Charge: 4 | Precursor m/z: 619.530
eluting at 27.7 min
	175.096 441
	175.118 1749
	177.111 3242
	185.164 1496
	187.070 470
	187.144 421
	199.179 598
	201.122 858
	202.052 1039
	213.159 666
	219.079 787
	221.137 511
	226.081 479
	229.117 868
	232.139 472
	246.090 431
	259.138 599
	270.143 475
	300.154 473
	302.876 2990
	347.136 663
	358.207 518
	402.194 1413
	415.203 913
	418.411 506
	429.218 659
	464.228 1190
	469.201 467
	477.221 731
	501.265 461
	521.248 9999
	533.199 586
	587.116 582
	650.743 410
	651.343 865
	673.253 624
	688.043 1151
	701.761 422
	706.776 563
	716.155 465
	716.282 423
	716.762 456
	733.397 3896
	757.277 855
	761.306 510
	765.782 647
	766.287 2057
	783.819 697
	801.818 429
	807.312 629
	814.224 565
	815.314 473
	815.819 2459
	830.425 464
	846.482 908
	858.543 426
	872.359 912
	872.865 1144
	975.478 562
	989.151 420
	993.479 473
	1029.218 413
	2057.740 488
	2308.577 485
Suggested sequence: AM(ox)QDAEVSKSDIGEVILVGGMTR with an iron(III) ion in place of three protons (+52.911 Da) (unlocalised)
Chance of being right: 40%
Assignments: y1 +R (175.118), y4 +GMT (464.228), y5 +G (521.248), y7 +LV (733.397), y8 +I (846.482), b2 +AM(ox) (219.079), b3 +Q (347.136), b5 +DA (533.199), b7 +E(fe)V (814.224), b14^2 (765.782), b15^2 +V (815.314), y2-17 (259.138), b5-64 (469.201), int(GGM) (246.090), int(IGE) (300.154)

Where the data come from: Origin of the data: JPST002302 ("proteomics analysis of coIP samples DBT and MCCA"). The origin of the sample is Mus musculus. Digestion of the proteins employed trypsin. Which instrument and fragmentation? Q Exactive and HCD.